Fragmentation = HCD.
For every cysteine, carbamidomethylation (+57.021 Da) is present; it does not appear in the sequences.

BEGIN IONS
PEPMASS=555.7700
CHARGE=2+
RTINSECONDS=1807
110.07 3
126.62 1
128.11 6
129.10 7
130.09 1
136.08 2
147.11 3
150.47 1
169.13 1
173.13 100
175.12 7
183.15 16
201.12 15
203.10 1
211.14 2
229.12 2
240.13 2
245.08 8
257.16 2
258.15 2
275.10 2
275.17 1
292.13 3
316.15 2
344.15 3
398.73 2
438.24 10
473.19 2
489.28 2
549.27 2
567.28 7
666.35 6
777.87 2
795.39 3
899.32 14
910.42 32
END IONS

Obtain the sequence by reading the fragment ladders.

The precursor is at m/z 555.7700, its charge is 2+, and its neutral mass is 1109.525 Da.

y-ion series, C-terminus onward, starting at 19.018 (water plus a proton):
y1 147.11: +128.09 = K
y2 275.17: +128.06 = Q
y3 438.24: +163.07 = Y
y4 567.28: +129.04 = E
y5 666.35: +99.07 = V
y6 795.39: +129.04 = E
y7 910.42: +115.03 = D
Remaining mass between the last y ion and MH+: 200.11 = a gap consistent with L/I + S, or T + V

Reading from the N-terminal end, the b series starts at a proton (1.007):
b2 201.12: +200.11 = a gap consistent with L/I + S, or T + V
b3 316.15: +115.03 = D

Together the steps give <200.11>DEVEYQK, with each open stretch written as its mass.

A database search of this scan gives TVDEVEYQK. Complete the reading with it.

TV weighs 200.116, for the gap of 200.11.
Calculated mass 1109.524 Da; observed 1109.525 Da.

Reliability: 0.99
Ion assignments:
| m/z | ion |
|---|---|
| 147.11 | y1 |
| 275.17 | y2 |
| 438.24 | y3 |
| 567.28 | y4 |
| 666.35 | y5 |
| 795.39 | y6 |
| 910.42 | y7 |
| 201.12 | b2 |
| 316.15 | b3 |
| 129.10 | y1-18 |
| 130.09 | y1-17 |
| 257.16 | y2-18 |
| 258.15 | y2-17 |
| 549.27 | y4-18 |
| 173.13 | a2 |
| 229.12 | internal-EV |
| 245.08 | internal-DE |
| 292.13 | internal-YQ |
| 344.15 | internal-VDE |
| 473.19 | internal-DEVE |
| 136.08 | Imm-Y |